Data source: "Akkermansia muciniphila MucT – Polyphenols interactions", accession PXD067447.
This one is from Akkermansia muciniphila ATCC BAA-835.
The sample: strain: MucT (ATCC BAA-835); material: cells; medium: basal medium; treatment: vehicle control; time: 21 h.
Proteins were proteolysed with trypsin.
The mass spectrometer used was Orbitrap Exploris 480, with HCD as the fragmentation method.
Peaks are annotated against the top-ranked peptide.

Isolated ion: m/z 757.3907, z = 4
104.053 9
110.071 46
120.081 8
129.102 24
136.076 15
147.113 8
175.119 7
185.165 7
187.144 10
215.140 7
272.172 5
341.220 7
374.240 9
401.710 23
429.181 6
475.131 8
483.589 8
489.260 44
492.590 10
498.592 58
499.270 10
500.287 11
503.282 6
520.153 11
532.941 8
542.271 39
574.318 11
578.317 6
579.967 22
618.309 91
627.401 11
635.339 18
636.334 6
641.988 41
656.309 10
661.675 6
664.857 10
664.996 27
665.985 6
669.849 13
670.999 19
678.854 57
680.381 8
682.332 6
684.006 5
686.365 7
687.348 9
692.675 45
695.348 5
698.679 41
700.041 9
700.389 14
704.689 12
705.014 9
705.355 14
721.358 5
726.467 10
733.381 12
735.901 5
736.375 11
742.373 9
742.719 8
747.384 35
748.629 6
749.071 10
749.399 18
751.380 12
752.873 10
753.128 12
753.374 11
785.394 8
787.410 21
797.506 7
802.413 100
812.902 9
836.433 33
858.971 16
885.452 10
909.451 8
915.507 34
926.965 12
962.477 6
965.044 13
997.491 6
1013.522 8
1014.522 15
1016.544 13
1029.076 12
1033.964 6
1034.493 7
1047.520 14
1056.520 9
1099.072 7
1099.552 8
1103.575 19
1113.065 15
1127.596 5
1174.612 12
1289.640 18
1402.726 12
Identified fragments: 147.113 -> y1 +K, 374.240 -> y3 +NL, 503.282 -> y4 +E, 574.318 -> y5 +A, 705.355 -> y6 +M, 802.413 -> y7 +P, 401.710 -> y7 2+, 1016.544 -> y9 +TL, 1103.575 -> y10 +S, 1174.612 -> y11 +A, 1289.640 -> y12 +D, 1402.726 -> y13 +L, 578.317 -> b10 2+, 635.339 -> b11 2+ +N, 678.854 -> b12 2+ +S, 747.384 -> b13 2+ +H, 498.592 -> b13 3+, 812.902 -> b14 2+ +M, 542.271 -> b14 3+, 579.967 -> b15 3+ +L, 926.965 -> b16 2+ +D, 618.309 -> b16 3+, 962.477 -> b17 2+ +A, 641.988 -> b17 3+, 670.999 -> b18 3+ +S, 1056.520 -> b19 2+ +T, 1113.065 -> b20 2+ +L, 742.373 -> b20 3+, 129.102 -> y1-H2O, 687.348 -> y6-H2O, 120.081 -> b2-NH3 2+, 669.849 -> b12-H2O 2+, 1047.520 -> b19-H2O 2+, 753.128 -> prec-NH3 4+, 187.144 -> int(TL-CO), 215.140 -> int(TL), 429.181 -> int(PMAE), 656.309 -> int(PMAENL), 104.053 -> imm M, 110.071 -> imm H, 753.374 -> prec-NH3 4+ M+1
Best candidate: RVERGEAPLFNSHMLDASTLPMAENLK
Probability correct: 0.90
Elemental formula: C130H212N38O41S2; Calculated monoisotopic mass: 3025.5114 Da; Share of listed intensity explained: 55%; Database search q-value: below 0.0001; Source protein: Fructose-bisphosphate aldolase (Amuc_0721, B2UQ23); Precursor neutral mass: 3025.534 Da; Residues the ladder does not order: R1-F10, N25-L26